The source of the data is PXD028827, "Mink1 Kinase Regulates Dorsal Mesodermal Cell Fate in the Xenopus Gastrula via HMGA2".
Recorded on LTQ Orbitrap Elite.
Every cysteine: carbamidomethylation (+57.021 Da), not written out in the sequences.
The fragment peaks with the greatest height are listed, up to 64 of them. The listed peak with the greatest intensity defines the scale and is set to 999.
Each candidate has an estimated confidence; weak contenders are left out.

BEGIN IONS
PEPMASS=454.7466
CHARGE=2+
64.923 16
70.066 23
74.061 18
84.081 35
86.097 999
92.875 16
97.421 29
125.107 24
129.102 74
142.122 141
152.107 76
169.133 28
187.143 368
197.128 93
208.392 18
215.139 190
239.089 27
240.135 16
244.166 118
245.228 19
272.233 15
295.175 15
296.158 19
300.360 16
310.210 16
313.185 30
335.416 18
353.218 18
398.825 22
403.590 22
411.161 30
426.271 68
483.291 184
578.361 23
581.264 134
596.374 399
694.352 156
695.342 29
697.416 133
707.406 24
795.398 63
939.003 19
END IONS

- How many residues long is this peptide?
  Residue count: 8.

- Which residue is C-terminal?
  K, that is, lysine.

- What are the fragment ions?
  70.066 immonium P, 74.061 immonium T, 84.081 immonium K-NH3, 86.097 immonium L/I, 129.102 y1-H2O+, 187.143 a2+, 197.128 b2-H2O+, 215.139 b2+, 244.166 y2+, 310.210 b3-H2O+, 313.185 y3-H3PO4+, 411.161 y3+, 426.271 y4-H3PO4+, 483.291 y5-H3PO4+, 581.264 y5+, 596.374 y6-H3PO4+, 694.352 y6+, 697.416 y7-H3PO4+, 795.398 y7+

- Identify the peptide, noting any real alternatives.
  LTLGIS[Phospho]PK
Reliability: firm
Next best: none close